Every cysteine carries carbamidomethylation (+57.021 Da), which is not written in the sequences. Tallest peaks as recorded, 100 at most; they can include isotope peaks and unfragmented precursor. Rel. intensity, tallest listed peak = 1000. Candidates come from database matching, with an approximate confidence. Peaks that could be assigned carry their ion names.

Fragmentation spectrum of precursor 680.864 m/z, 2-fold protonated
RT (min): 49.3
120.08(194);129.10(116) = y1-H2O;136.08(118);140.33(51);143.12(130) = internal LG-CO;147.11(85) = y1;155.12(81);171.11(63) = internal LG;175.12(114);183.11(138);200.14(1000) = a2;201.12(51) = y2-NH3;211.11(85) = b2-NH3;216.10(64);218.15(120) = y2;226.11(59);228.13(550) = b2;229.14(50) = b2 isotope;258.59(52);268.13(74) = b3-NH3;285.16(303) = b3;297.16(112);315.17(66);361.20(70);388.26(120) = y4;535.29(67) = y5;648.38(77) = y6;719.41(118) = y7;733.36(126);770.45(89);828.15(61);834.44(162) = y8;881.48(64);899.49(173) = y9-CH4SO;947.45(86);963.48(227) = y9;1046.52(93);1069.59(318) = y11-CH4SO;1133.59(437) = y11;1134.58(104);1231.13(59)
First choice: NLGLEDALM[Oxidation]GIAK
Probability correct: 0.99
Backbone bonds with an ion: 10 of 12
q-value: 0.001
Protein: Ricin B, lectin domain, Glycoside hydrolase (OLEA9_A045897, A0A8S0R3V0)
Organism: Olea europaea
Observed mass: 1359.713 Da
Order not shown by the fragments: N1-L2, G10-I11

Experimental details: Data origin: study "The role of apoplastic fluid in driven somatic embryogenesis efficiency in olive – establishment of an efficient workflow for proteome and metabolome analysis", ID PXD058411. The biological material was derived from Olea europaea subsp. europaea. The study develops a workflow to analyse proteins and metabolites secreted by olive embryogenic cultures into their liquid conditioned medium, to explore factors affecting somatic embryogenesis competence. Secreted proteins were concentrated by lyophilization, precipitated, and identified by LC-MS/MS, while metabolites were profiled by NMR against fresh control medium. Conditions of this sample: strain: cultivar Galega vulgar, embryogenic line; material: conditioned culture medium (secretome). The digesting enzyme was trypsin. Measurements were performed with Orbitrap Exploris 240 as the instrument.